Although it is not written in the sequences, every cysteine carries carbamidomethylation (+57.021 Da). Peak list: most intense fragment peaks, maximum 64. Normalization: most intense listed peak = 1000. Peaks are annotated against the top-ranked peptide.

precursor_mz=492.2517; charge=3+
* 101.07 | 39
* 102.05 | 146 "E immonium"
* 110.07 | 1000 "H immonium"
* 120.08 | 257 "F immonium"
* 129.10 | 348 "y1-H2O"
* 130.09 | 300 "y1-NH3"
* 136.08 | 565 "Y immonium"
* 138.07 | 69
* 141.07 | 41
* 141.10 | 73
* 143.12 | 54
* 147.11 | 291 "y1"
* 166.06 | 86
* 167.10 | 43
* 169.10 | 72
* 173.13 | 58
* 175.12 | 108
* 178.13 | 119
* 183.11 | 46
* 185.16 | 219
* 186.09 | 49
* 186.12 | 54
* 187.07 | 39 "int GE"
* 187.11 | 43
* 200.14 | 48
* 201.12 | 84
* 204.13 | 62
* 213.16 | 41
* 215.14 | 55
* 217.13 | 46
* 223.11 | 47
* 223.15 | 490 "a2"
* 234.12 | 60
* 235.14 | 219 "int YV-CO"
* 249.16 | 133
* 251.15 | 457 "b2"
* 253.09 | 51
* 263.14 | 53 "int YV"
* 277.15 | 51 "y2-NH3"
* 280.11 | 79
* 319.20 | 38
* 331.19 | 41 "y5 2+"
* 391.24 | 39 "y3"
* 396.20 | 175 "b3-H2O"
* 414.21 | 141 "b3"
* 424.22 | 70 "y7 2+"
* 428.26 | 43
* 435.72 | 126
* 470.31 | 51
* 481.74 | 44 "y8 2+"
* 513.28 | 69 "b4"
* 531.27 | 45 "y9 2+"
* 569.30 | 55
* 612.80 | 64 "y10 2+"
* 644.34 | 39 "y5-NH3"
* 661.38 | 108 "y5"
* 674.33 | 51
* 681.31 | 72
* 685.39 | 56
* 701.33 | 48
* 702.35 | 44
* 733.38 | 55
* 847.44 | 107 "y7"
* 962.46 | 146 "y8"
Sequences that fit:
1) HLYVDGENRPFK	high
Modified residues: none | Chemical formula: C67H99N19O19 | Matched intensity: 68% | From protein: Zinc-coordinating transcription factor (DASC09_061180, A0AAV5QVD7) | Residues whose order the peaks leave open: H1-L2, G6-E7, N8-R9, P10-F11

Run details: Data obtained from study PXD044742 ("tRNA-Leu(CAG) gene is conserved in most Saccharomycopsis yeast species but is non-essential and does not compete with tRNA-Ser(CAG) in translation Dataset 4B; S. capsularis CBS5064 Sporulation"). The analysed material came from Saccharomycopsis capsularis. The study asks whether the conserved tRNA-Leu(CAG) gene of Saccharomycopsis yeasts causes CUG codons to be read as leucine as well as serine, particularly in meiosis and sporulation genes. This dataset holds shotgun proteomics of sporulating Saccharomycopsis capsularis strain CBS 5064 cultures, searched for CUG-site amino acid identity. Sample details: strain: CBS 5064; material: cells; treatment: sporulation conditions; medium: YM agar; time: 24 days at 25 °C. The protease here was trypsin. The spectra come from Q Exactive, and fragmentation was by HCD.